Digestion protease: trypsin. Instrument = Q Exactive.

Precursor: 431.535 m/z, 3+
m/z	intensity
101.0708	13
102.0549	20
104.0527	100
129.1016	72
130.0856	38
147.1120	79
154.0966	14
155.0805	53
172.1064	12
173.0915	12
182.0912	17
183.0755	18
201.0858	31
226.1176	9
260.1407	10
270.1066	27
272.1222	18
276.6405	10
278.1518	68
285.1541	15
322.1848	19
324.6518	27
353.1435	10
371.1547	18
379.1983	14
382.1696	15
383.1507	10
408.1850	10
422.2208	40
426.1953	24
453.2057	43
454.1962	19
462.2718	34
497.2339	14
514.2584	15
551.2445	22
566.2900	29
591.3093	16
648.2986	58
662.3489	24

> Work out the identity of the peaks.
[(147.1120, "y1"), (278.1518, "y2"), (379.1983, "y3"), (551.2445, "y5"), (648.2986, "y6"), (324.6518, "y6^2+"), (514.2584, "b5"), (129.1016, "y1-H2O"), (130.0856, "y1-NH3"), (260.1407, "y2-H2O"), (497.2339, "b5-NH3"), (270.1066, "int PGD"), (371.1547, "int PGDT"), (102.0549, "imm E"), (104.0527, "imm M")]

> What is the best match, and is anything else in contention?
AKEANMPGDTMK, probability 0.99

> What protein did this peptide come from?
Probable transcriptional regulatory protein NITMOv2_0348 (NITMOv2_0348, A0A0K2G732), residues 55 to 66.

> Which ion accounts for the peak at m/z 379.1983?
m/z 379.1983 is y3: the last 3 residues (TMK), charge 1+.